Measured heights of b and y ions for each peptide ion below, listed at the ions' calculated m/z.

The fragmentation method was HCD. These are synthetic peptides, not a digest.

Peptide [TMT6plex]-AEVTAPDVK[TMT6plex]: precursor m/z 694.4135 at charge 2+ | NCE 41
1087.620[2%] y8,
1012.551[2%] b8,
958.577[4%] y7,
913.483[20%] b7,
859.509[10%] y6,
758.461[15%] y5,
701.403[30%] b5,
687.424[55%] y4,
630.366[55%] b4,
590.371[6%] y3,
529.318[47%] b3,
475.344[73%] y2,
430.250[100%] b2,
376.276[40%] y1,
301.207[36%] b1

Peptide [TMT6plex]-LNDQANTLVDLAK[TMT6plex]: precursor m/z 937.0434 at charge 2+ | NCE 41
1530.833[1%] y12,
1497.811[1%] b12,
1426.774[2%] b11,
1313.690[12%] b10,
1301.763[2%] y10,
1198.663[4%] b9,
1173.704[2%] y9,
1102.667[4%] y8,
1099.594[11%] b8,
988.624[5%] y7,
986.510[19%] b7,
887.576[7%] y6,
885.463[24%] b6,
774.492[13%] y5,
771.420[22%] b5,
700.383[35%] b4,
675.424[22%] y4,
572.324[100%] b3,
560.397[44%] y3,
457.297[22%] b2,
447.313[28%] y2,
376.276[52%] y1,
343.254[32%] b1

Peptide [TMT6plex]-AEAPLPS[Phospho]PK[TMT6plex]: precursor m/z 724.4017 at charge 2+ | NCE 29
947.516[2%] y6,
737.380[7%] y4,
711.424[43%] b5,
598.340[7%] b4,
501.287[41%] b3,
473.328[100%] y2,
430.250[26%] b2,
376.276[6%] y1,
369.193[1%] y4^2,
301.207[9%] b1

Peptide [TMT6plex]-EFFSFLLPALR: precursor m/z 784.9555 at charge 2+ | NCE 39
1394.792[3%] b10,
1281.708[2%] b9,
1210.698[30%] y10,
1113.618[26%] b7,
1063.630[25%] y9,
1000.534[61%] b6,
916.561[28%] y8,
887.450[69%] b5,
829.529[14%] y7,
740.382[46%] b4,
682.461[14%] y6,
653.350[30%] b3,
569.377[18%] y5,
506.281[48%] b2,
456.293[52%] y4,
359.213[100%] b1,
288.203[9%] y2,
175.119[98%] y1

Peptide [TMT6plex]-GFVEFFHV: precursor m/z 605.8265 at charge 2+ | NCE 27
956.508[93%] b6,
809.440[42%] b5,
662.371[22%] b4,
549.282[7%] y4,
547.287[100%] b7^2,
434.260[2%] b2,
402.214[10%] y3,
255.145[71%] y2

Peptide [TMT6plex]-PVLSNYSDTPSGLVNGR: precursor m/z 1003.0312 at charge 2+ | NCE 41
1466.687[6%] y14,
1379.655[5%] y13,
1206.620[7%] b9,
1105.573[28%] b8,
1102.549[5%] y11,
1015.517[5%] y10,
990.546[7%] b7,
903.514[11%] b6,
900.490[72%] y9,
799.442[30%] y8,
740.450[29%] b5,
702.389[5%] y7,
626.407[22%] b4,
615.357[10%] y6,
558.336[5%] y5,
539.375[48%] b3,
445.252[11%] y4,
426.291[100%] b2,
346.183[12%] y3,
232.140[21%] y2,
175.119[37%] y1

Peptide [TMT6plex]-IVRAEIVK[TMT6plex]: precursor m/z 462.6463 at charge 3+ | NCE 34
1010.656[2%] b7,
911.588[2%] b6,
717.471[9%] y4,
588.428[46%] y3,
522.342[17%] y7^2,
505.832[15%] b7^2,
475.344[100%] y2,
456.297[15%] b6^2,
442.323[17%] b2,
399.755[59%] b5^2,
376.276[96%] y1,
343.254[17%] b1,
335.234[7%] b4^2,
299.716[37%] b3^2,
238.176[4%] y2^2

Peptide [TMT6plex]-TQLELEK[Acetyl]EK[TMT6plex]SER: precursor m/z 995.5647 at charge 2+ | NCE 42
1816.010[8%] b11,
1659.911[10%] y11,
1531.853[9%] y10,
1418.769[12%] y9,
1289.726[23%] y8,
1242.678[11%] b8,
1176.642[12%] y7,
1113.635[13%] b7,
1047.600[35%] y6,
943.530[25%] b6,
877.494[12%] y5,
814.487[30%] b5,
800.472[7%] b9^2,
748.451[43%] y4,
701.403[80%] b4,
645.367[8%] y8^2,
572.361[43%] b3,
524.303[7%] y6^2,
459.276[100%] b2,
391.194[15%] y3,
331.218[84%] b1,
304.162[9%] y2,
175.119[66%] y1

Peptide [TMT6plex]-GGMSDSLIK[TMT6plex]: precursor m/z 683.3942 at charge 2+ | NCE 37
1079.597[6%] y8,
1022.575[3%] y7,
990.513[31%] b8,
891.535[13%] y6,
877.429[57%] b7,
804.503[7%] y5,
764.345[51%] b6,
689.476[57%] y4,
677.313[100%] b5,
602.444[13%] y3,
562.286[12%] b4,
489.360[36%] y2,
475.254[20%] b3,
376.276[92%] y1,
344.213[20%] b2,
287.192[15%] b1

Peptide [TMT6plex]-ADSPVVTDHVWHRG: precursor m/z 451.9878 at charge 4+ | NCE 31
1007.481[4%] y8,
906.433[5%] y7,
791.406[6%] y6,
699.387[14%] b5,
654.347[17%] y5,
651.839[4%] y11^2,
603.312[12%] y10^2,
600.319[2%] b4,
555.279[38%] y4,
553.778[57%] y9^2,
504.244[35%] y8^2,
503.266[100%] b3,
453.720[11%] y7^2,
434.895[3%] y11^3,
416.234[26%] b2,
396.207[20%] y6^2,
369.199[9%] y3,
327.677[1%] y5^2,
301.207[3%] b1,
232.140[4%] y2

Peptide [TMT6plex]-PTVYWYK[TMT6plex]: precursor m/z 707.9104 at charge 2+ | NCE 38
1039.545[13%] b6,
987.550[15%] y5,
888.482[64%] y4,
876.482[27%] b5,
725.418[83%] y3,
690.402[78%] b4,
539.339[81%] y2,
527.339[72%] b3,
428.271[58%] b2,
376.276[100%] y1

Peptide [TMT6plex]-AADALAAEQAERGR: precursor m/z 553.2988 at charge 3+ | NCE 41
1270.648[3%] b11,
987.497[5%] y9,
942.509[6%] b8,
916.460[6%] y8,
845.422[6%] y7,
813.467[10%] b7,
742.430[27%] b6,
716.380[8%] y6,
713.878[4%] b12^2,
679.345[11%] y13^2,
671.393[54%] b5,
643.826[5%] y12^2,
588.321[6%] y5,
586.313[48%] y11^2,
558.308[100%] b4,
550.794[4%] y10^2,
517.284[2%] y4,
494.252[7%] y9^2,
487.271[61%] b3,
458.733[5%] y8^2,
423.215[6%] y7^2,
388.242[6%] y3,
372.244[3%] b2,
358.694[21%] y6^2,
301.207[9%] b1,
294.664[3%] y5^2,
232.140[15%] y2,
194.624[15%] y3^2,
175.119[9%] y1

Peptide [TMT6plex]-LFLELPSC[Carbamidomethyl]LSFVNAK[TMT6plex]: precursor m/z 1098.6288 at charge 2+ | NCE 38
1593.851[2%] y12,
1464.808[3%] y11,
1389.765[1%] b10,
1351.724[24%] y10,
1302.733[2%] b9,
1254.671[3%] y9,
1189.649[2%] b8,
1167.639[3%] y8,
1029.618[2%] b7,
1007.609[4%] y7,
894.525[13%] y6,
845.533[41%] b5,
807.493[10%] y5,
732.449[100%] b4,
660.424[16%] y4,
603.407[33%] b3,
561.356[33%] y3,
490.323[48%] b2,
447.313[19%] y2,
376.276[24%] y1,
343.254[46%] b1